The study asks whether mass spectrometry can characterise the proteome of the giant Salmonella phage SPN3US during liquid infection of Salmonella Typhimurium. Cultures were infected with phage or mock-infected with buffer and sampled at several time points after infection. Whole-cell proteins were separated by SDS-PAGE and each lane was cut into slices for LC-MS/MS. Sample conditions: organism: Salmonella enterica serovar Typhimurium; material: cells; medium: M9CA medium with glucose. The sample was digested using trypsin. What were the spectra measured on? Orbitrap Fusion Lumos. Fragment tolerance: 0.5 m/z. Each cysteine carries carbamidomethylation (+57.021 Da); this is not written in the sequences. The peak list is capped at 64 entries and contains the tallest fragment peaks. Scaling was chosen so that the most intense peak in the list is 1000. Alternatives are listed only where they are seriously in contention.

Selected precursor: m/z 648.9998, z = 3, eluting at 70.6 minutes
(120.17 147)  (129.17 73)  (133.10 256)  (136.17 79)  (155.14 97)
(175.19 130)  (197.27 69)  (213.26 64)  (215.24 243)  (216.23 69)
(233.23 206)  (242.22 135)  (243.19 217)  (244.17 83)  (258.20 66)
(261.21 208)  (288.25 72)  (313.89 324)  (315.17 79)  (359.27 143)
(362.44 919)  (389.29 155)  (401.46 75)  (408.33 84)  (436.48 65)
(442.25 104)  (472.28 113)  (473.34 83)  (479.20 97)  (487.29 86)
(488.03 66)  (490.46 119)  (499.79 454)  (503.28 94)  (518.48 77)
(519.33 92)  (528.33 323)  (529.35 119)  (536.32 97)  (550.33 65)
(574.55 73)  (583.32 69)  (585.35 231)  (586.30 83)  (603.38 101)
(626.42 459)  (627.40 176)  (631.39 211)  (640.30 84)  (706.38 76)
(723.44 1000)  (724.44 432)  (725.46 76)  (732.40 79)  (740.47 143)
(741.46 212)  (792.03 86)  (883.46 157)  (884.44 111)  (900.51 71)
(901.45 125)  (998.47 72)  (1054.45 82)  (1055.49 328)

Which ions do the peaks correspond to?
120.17 is imm. F | 175.19 is y(1) | 233.23 is a(2) | 243.19 is b(2)-18 | 261.21 is b(2) | 313.89 is y(6)(2+) | 359.27 is y(3) | 362.44 is y(7)(2+) | 389.29 is b(3) | 442.25 is y(8)(2+) | 472.28 is y(4) or b(4)-18 | 487.29 is b(9)-18(2+) | 490.46 is b(4) | 519.33 is y(10)-18(2+) | 528.33 is y(10)(2+) | 529.35 is y(5) | 585.35 is b(5)-18 | 586.30 is b(5)-18 M+1 | 603.38 is b(5) | 626.42 is y(6) | 627.40 is y(6) M+1 | 706.38 is y(7)-17 | 723.44 is y(7) | 724.44 is y(7) M+1 | 732.40 is b(6) | 883.46 is y(8) | 884.44 is y(8) M+1 | 1055.49 is y(10)

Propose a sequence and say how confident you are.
{"FIQTLESATACPPGLPSR": "confident"}

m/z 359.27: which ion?
m/z 359.27 is y(3): the last 3 residues (PSR), charge 1+.

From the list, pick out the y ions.
y1, y3, y5, y6, y7, y8 and y10.